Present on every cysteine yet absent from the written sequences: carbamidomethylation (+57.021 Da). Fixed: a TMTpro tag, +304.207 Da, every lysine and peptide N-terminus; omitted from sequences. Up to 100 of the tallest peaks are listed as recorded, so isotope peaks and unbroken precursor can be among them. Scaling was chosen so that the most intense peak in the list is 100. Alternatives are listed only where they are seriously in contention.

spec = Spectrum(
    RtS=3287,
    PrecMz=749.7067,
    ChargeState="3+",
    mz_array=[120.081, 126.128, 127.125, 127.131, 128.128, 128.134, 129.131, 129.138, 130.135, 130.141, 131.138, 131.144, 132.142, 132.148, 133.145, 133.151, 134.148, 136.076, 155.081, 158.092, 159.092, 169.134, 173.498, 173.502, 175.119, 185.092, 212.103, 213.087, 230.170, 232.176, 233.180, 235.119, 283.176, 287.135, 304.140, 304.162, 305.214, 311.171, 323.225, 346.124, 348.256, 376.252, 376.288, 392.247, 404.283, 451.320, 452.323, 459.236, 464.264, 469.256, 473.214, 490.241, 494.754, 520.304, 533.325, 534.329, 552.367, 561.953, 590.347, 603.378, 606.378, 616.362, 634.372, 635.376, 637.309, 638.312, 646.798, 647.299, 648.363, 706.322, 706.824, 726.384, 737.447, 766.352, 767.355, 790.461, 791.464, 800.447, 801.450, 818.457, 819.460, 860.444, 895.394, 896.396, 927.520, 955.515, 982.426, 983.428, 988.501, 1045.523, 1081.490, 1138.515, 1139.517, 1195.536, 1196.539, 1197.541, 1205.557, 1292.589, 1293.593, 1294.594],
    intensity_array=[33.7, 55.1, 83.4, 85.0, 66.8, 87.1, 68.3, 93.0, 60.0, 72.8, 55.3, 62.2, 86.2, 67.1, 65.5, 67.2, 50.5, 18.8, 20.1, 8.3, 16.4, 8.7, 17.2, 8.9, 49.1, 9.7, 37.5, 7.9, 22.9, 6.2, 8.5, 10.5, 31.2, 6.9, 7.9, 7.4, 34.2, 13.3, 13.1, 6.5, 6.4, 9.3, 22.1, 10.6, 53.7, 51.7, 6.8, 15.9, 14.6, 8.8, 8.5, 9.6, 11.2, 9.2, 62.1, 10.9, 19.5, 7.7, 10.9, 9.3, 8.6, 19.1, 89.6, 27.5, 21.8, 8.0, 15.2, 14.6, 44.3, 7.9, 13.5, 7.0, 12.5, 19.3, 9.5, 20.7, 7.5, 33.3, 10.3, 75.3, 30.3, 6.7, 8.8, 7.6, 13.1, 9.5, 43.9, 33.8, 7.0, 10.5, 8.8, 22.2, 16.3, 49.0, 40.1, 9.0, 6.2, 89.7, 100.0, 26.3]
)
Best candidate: VETPSHPGGVSEEFWER
Conf.: near certain, 99%
Other candidates: none
Modifications: only the fixed ones
Calculated mass: 2246.0929 Da
Intensity explained: 85%
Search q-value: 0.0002
Source protein: RNA helicase (Dhx38, D4A321)
Protein's organism: Rattus norvegicus
Peak labels: y11 M+1 = 1293.593; tag reporter = 129.138; y11 = 1292.589; b3 = 634.372; tag reporter = 128.134; tag reporter = 132.142; tag reporter = 127.131; tag reporter = 127.125; b5 = 818.457; tag reporter = 130.141; tag reporter = 129.131; tag reporter = 133.151; tag reporter = 132.148; tag reporter = 128.128; tag reporter = 133.145; tag reporter = 131.144; b2 = 533.325; tag reporter = 130.135; tag reporter = 131.138; tag reporter = 126.128; b1 = 404.283; tag reporter = 134.148; y1 = 175.119; y10 = 1195.536; y7 = 982.426; y10 M+1 = 1196.539; int PGG = 212.103; whole tag = 305.214; y7 M+1 = 983.428; F immonium = 120.081; b5-H2O = 800.447; b5 M+1 = 819.460; b3 M+1 = 635.376; y11 M+2 = 1294.594; y9 = 1138.515; a1 = 376.288; y4 = 637.309; a5 = 790.461; int PG = 155.081; y5 = 766.352; b3-H2O = 616.362; W immonium = 159.092; y9 M+1 = 1139.517; y11^2 = 646.798; y11^2 M+1 = 647.299; y12-H2O^2 M+1 = 706.824; int PGGV = 311.171; a6 = 927.520; b2 M+1 = 534.329; int HP = 235.119; b5-H2O M+1 = 801.450; int PS = 185.092; y3 = 490.241; b6 = 955.515; y5 M+1 = 767.355; y10 M+2 = 1197.541; b6-H2O^2 = 469.256; y6 = 895.394; y8 = 1081.490; a3 = 606.378; y3-NH3 = 473.214; y1-NH3 = 158.092; y4 M+1 = 638.312; y12-H2O^2 = 706.322; y6 M+1 = 896.396; a5 M+1 = 791.464; y2 = 304.162; y2-NH3 = 287.135; int SEE = 346.124

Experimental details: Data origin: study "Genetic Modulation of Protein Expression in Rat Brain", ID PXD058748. Species sampled: Rattus norvegicus. Conditions of this sample: material: whole brain. Digestion: trypsin. The fragmentation method was HCD, and the measurements were made on Orbitrap Fusion.